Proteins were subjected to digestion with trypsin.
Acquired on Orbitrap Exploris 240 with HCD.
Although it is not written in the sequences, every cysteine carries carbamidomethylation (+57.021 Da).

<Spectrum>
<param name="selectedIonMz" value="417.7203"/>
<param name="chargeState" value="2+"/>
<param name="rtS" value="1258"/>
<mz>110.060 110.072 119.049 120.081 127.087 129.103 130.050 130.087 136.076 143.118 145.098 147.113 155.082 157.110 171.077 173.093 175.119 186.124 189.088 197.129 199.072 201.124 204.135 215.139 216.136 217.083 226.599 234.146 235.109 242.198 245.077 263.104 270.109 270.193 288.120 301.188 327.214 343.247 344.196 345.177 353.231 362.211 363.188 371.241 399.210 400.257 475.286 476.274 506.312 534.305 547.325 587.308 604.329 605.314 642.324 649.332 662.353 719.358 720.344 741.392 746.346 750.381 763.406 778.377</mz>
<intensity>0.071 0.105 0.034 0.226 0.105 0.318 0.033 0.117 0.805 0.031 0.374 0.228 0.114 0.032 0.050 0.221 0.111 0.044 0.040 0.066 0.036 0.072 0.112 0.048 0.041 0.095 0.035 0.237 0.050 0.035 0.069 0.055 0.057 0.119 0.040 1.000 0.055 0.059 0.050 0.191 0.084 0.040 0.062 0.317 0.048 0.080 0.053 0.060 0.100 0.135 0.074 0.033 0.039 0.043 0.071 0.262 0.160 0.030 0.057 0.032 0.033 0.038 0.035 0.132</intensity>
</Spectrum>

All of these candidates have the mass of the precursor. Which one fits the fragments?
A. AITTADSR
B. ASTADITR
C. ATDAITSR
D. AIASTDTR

Choose C, ATDAITSR.

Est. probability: 98%
Peak annotations:
175.12 → y1
476.27 → y4
547.33 → y5
662.35 → y6
763.41 → y7
173.09 → b2
288.12 → b3
157.11 → y1-H2O
155.08 → b2-H2O
270.11 → b3-H2O
145.10 → a2